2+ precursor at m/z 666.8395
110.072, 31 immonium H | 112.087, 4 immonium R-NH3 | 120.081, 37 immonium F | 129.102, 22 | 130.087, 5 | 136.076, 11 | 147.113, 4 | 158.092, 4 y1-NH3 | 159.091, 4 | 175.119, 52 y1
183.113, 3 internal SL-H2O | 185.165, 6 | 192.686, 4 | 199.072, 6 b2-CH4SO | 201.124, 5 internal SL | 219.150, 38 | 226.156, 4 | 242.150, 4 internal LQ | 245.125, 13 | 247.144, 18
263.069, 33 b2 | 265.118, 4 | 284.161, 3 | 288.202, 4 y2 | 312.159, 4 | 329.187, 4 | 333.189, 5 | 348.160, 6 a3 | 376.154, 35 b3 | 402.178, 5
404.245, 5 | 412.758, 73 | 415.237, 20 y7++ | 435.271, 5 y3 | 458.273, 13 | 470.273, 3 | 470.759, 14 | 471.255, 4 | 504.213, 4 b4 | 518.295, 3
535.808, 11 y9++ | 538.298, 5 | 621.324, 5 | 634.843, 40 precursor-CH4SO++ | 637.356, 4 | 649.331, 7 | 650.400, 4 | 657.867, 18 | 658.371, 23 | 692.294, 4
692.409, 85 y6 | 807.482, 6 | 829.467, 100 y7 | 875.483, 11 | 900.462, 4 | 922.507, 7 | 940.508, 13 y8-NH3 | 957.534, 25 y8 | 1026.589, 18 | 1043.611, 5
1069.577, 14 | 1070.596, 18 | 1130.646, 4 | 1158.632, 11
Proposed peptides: {"M[Oxidation]DLQHGSLFLR": 0.99}
Precursor mass error: -0.9 ppm
Explained intensity: 55%
From protein: L-lactate dehydrogenase A chain (LDHA, P00338)
Position in protein: 63-73
Protein's organism: Homo sapiens
Precursor neutral mass: 1331.664 Da

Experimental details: Sample source (organism): Homo sapiens. Fragmentation technique: HCD.